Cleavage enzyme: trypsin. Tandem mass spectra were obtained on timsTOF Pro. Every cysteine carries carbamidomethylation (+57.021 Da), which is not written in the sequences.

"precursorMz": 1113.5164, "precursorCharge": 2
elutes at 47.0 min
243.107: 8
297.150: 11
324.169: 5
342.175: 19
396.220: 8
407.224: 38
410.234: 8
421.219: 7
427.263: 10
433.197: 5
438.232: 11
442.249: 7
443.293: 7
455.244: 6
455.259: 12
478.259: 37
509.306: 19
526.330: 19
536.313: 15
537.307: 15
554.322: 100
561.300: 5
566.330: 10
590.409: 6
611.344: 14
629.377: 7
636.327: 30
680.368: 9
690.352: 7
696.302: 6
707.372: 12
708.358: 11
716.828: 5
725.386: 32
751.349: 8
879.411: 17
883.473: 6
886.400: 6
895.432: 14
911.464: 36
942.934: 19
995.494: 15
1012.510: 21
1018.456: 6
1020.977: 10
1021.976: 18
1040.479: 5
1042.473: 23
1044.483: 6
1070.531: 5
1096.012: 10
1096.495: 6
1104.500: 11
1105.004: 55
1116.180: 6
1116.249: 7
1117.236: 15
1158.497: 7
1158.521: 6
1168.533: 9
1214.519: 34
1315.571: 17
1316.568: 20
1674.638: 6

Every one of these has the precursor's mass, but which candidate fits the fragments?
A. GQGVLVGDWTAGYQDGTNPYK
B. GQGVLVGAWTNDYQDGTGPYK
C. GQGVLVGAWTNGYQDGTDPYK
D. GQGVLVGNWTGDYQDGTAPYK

D, namely GQGVLVGNWTGDYQDGTAPYK. Matched ions (b and y): 9 for A, 9 for B, 9 for C and 19 for D.

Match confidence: 0.99
Explained peaks:
407.22  y3
478.26  y4
636.33  y6
751.35  y7
879.41  y8
1042.47  y9
1214.52  y11
1315.57  y12
886.40  y16++
942.93  y17++
1020.98  y19++
243.11  b3
342.18  b4
455.26  b5
554.32  b6
611.34  b7
725.39  b8
911.46  b9
1012.51  b10
561.30  y5-H2O
438.23  b5-NH3
536.31  b6-H2O
707.37  b8-H2O
708.36  b8-NH3
995.49  b10-NH3
427.26  a5
526.33  a6
883.47  a9
1104.50  parent-H2O++
1105.00  parent-NH3++
1316.57  y12 iso1